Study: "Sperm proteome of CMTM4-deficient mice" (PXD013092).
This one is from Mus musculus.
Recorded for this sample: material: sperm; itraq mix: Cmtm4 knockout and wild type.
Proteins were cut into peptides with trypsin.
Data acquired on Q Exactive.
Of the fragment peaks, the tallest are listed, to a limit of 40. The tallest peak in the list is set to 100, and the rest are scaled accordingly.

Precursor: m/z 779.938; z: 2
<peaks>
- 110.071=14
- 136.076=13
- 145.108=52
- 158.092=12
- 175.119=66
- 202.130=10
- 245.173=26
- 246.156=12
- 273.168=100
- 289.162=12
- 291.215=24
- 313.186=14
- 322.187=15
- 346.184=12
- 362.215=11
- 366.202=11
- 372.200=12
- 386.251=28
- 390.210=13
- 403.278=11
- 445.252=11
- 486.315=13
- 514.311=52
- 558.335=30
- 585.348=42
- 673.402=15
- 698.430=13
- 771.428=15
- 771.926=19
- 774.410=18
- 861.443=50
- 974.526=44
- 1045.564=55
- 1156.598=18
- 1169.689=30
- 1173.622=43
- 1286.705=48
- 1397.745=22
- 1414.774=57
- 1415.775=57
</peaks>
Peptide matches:
1) [iTRAQ4plex]-QLQALSSELAQAR (prob. 99%)
PTMs: an iTRAQ 4-plex tag on the N-terminus | Matched intensity: 70% | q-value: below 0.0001 | Organism: Mus musculus | Neutral mass: 1557.861 Da | Residues whose order the peaks leave open: S7-E8, A10-Q11
Fragment matches:
* 273.168 = b1
* 175.119 = y1
* 1045.564 = y10
* 514.311 = b3
* 145.108 = intact tag
* 861.443 = y8
* 1286.705 = y12
* 974.526 = y9
* 1173.622 = y11
* 585.348 = b4
* 558.335 = y5
* 386.251 = b2
* 245.173 = a1
* 771.926 = precursor-NH3 2+ iso1
* 774.410 = y7
* 1156.598 = y11-NH3
* 771.428 = precursor-NH3 2+
* 313.186 = LQA internal
* 486.315 = a3
* 698.430 = b5
* 158.092 = y1-NH3
* 246.156 = y2
* 445.252 = y4